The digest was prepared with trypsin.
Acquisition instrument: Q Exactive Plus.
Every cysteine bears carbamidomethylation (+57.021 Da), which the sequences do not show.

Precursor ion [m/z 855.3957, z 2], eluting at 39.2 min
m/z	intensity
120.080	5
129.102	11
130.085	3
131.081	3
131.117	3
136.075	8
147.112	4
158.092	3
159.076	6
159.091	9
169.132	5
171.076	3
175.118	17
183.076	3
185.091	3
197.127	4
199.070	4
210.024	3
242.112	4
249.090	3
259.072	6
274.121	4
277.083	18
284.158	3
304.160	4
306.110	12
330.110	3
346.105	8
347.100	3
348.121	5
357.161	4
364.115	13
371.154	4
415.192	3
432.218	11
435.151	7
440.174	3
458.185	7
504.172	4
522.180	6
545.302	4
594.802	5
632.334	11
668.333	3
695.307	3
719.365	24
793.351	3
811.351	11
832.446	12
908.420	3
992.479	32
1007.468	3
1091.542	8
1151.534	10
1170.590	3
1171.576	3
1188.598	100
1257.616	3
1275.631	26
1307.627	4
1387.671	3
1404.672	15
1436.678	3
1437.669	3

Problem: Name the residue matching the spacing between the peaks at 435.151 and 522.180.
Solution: Observed difference: 87.029. Matching residue: serine (S). Residue mass: 87.032.

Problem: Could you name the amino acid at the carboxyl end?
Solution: The residue is arginine (R).

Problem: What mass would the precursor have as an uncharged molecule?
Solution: With 1.00728 as the proton mass, (m/z − 1.00728) × 2 = 1708.777 Da.

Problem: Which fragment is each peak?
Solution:
  131.081 a2
  158.092 y1-NH3
  159.076 b2
  169.132 int PV-CO
  175.118 y1
  185.091 int SP
  197.127 int PV
  242.112 b3-CH4SO
  249.090 int M(ox)E-CO
  259.072 int M(ox)E-H2O
  274.121 int CL
  277.083 int M(ox)E
  284.158 int SPV
  304.160 y2
  306.110 b3
  330.110 int AM(ox)E-H2O
  346.105 int M(ox)ES-H2O
  348.121 int AM(ox)E
  364.115 int M(ox)ES
  371.154 b4-CH4SO
  415.192 y3-NH3
  432.218 y3
  435.151 b4
  458.185 b5-CH4SO
  504.172 b5-H2O
  522.180 b5
  545.302 y4
  594.802 y10 2+
  632.334 y5
  719.365 y6
  832.446 y7
  992.479 y8
  1091.542 y9
  1170.590 y10-H2O
  1171.576 y10-NH3
  1188.598 y10
  1257.616 y11-H2O
  1275.631 y11
  1404.672 y12

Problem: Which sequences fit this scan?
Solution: SAM(ox)ESPVCLSSIQER (confident, 99%)

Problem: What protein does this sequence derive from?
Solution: Uncharacterized protein (PTTT1_LOCUS11819, A0A8J9S1M2), residues 139 to 153.

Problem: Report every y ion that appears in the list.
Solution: y1, y2, y3, y4, y5, y6, y7, y8, y9, y10, y11 and y12.

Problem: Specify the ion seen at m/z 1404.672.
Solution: m/z 1404.672, ion y12, the last 12 residues (ESPVCLSSIQER), charge 1+.